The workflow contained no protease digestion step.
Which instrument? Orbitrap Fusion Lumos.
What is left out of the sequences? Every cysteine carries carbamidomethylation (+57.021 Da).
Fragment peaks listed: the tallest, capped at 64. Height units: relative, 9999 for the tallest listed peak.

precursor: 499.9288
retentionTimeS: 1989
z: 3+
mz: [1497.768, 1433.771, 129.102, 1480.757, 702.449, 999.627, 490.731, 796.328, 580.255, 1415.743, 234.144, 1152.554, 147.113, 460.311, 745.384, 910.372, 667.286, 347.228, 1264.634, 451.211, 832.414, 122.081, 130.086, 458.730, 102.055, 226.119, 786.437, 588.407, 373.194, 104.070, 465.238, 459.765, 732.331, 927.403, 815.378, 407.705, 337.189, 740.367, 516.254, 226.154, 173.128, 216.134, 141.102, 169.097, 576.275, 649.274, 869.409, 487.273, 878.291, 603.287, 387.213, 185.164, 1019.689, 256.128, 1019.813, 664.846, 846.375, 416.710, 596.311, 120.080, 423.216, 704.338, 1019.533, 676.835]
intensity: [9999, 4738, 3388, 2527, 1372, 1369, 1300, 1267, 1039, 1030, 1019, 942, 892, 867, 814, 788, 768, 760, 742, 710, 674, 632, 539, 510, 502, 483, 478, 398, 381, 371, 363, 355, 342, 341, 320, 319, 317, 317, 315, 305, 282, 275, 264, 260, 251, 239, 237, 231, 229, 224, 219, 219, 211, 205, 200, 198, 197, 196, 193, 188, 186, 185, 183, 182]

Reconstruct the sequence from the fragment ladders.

From precursor m/z 499.9288 and charge 3+, the neutral mass comes to 1496.765 Da.

y ions, from the C-terminus, starting at water plus a proton (19.018):
y1 147.113: +128.095 = K
y2 234.144: +87.031 = S
y3 347.228: +113.084 = L/I
y4 460.311: +113.083 = L/I
y5 588.407: +128.096 = K
y6 702.449: +114.042 = N
Last y ion to whole peptide (MH+): 795.32 = a stretch of undetermined residues

From a start of one proton (1.007), the b ions read from the N-terminal end:
b 451.211: +450.204 = a stretch of undetermined residues
b 580.255: +129.044 = E
b 667.286: +87.031 = S
b 796.328: +129.042 = E
b 910.372: +114.044 = N
b 1264.634: +354.262 = a stretch of undetermined residues
Subtracting water and the last b ion from MH+: 215.13 = maybe K + S; order not shown

Combined: {450.204}ESENKLLSK. These steps give only the mass of each gap. L stands for leucine or isoleucine, which have the same mass.

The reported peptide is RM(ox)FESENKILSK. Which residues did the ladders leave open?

450.204 = RM(ox)F (calculated 450.205)
The peptide's calculated mass is 1496.766 Da.

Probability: 0.99
What each peak is: 147.113 [y1], 234.144 [y2], 347.228 [y3], 460.311 [y4], 588.407 [y5], 702.449 [y6], 459.765 [y8^2+], 451.211 [b3], 580.255 [b4], 667.286 [b5], 796.328 [b6], 910.372 [b7], 576.275 [b9^2+], 1264.634 [b10], 129.102 [y1-H2O], 130.086 [y1-NH3], 216.134 [y2-H2O], 387.213 [b3-CH4SO], 516.254 [b4-CH4SO], 603.287 [b5-CH4SO], 649.274 [b5-H2O], 732.331 [b6-CH4SO], 846.375 [b7-CH4SO], 423.216 [a3], 1497.768 [precursor], 102.055 [E immonium], 120.080 [F immonium]